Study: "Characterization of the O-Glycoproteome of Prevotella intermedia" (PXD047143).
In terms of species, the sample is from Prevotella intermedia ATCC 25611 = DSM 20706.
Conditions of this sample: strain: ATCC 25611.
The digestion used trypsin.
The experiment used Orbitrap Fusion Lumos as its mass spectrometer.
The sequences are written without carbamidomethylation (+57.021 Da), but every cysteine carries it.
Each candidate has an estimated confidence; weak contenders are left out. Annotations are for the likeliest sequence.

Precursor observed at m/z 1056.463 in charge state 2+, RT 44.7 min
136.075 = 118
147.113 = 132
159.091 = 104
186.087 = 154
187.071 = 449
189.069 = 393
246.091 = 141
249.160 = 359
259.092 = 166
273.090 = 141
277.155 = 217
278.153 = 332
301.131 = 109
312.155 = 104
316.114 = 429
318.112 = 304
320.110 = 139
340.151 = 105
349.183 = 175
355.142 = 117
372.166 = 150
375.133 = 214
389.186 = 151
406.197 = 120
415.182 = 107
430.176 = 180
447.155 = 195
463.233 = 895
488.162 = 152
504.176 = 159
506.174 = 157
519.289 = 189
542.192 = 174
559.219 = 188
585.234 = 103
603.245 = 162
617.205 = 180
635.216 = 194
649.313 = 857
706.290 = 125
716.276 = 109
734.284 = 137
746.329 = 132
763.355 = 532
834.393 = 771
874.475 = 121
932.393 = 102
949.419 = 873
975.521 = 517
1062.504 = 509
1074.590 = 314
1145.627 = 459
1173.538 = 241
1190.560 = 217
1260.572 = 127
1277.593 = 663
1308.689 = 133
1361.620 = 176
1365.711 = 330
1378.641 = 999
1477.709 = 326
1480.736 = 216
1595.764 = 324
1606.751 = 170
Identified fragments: 147.113 (y1 +K) | 278.153 (y2 +M) | 463.233 (y4 +GQ) | 649.313 (y5 +W) | 763.355 (y6 +N) | 834.393 (y7 +A) | 949.419 (y8 +D) | 1062.504 (y9 +I) | 1190.560 (y10 +Q) | 1277.593 (y11 +S) | 1378.641 (y12 +T) | 1477.709 (y13 +V) | 1606.751 (y14 +E) | 189.069 (b2 +MG) | 320.110 (b3 +M) | 506.174 (b5 +GE) | 635.216 (b6 +E) | 734.284 (b7 +V) | 389.186 (y3-NH3) | 746.329 (y6-NH3) | 932.393 (y8-NH3) | 1173.538 (y10-NH3) | 1260.572 (y11-NH3) | 1361.620 (y12-NH3) | 488.162 (b5-H2O) | 617.205 (b6-H2O) | 716.276 (b7-H2O) | 706.290 (a7) | 186.087 (int(AN)) | 187.071 (int(GE)) | 246.091 (int(GMG)) | 259.092 (int(EE)) | 301.131 (int(NW)) | 316.114 (int(GEE)) | 318.112 (int(MGE)) | 372.166 (int(ANW)) | 375.133 (int(GMGE)) | 415.182 (int(GEEV)) | 447.155 (int(MGEE)) | 159.091 (imm W)
Assignment: MGMGEEVTSQIDANWGQMK
Confidence: 99%
Not ruled out: none close
Mods: none; Molecular formula: C87H138N24O31S3; Calculated mass: 2110.9122 Da; Bond coverage: 15 of 18; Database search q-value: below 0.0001